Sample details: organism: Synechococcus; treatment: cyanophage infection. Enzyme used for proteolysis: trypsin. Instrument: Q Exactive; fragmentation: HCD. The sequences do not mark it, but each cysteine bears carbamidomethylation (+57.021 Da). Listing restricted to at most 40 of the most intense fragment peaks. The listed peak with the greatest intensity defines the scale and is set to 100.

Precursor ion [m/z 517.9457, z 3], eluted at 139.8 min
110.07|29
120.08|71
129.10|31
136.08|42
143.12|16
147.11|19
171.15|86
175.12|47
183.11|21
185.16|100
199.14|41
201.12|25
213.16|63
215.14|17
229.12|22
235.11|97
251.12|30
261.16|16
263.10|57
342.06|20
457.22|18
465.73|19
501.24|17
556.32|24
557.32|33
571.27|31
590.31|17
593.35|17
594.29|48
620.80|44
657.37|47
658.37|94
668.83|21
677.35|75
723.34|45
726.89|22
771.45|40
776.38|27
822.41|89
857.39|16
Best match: VVIVNNHWQGMVR
Confidence: secure, 99%
Mods: none
Precursor mass error: +0.8 ppm
Explained intensity: 27%
Bond coverage: 7 of 12
Fragment ions: 110.07 [Imm-H] | 171.15 [a2] | 175.12 [y1] | 199.14 [b2] | 457.22 [y7²⁺] | 571.27 [y9²⁺] | 590.31 [y5] | 620.80 [y10²⁺] | 668.83 [y11-NH3²⁺] | 677.35 [y11²⁺] | 776.38 [y6]